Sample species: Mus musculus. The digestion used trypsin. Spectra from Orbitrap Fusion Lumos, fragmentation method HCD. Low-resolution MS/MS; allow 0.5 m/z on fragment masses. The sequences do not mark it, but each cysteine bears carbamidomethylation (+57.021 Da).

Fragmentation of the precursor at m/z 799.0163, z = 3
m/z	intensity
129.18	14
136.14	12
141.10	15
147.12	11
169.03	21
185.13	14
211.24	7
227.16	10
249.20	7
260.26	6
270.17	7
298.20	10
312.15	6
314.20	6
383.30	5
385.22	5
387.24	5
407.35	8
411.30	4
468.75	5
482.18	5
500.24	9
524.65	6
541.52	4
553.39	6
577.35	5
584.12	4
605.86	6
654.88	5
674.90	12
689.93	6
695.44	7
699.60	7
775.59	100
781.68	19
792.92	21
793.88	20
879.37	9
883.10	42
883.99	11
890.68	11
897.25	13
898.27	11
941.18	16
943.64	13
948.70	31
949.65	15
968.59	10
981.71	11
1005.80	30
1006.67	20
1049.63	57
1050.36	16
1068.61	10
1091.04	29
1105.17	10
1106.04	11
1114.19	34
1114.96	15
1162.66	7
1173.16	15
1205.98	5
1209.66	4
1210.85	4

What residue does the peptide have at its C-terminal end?
Lysine [K].

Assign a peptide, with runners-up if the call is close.
APESDMGDEDQDQERDAVFLK - 99%

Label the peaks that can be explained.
{"775.59": "y20(3+)", "1049.63": "y18(2+)", "883.10": "y15(2+)", "1114.19": "y19(2+)", "948.70": "y16(2+)", "1005.80": "y17(2+)", "169.03": "b2", "141.10": "a2", "129.18": "y1-H2O", "674.90": "y11(2+)", "147.12": "y1", "1068.61": "b19(2+)", "298.20": "b3", "1105.17": "y19-H2O(2+)", "500.24": "b5", "407.35": "y3", "1162.66": "y20(2+)", "270.17": "a3", "260.26": "y2", "553.39": "y9(2+)", "482.18": "b5-H2O", "385.22": "b4", "577.35": "y5"}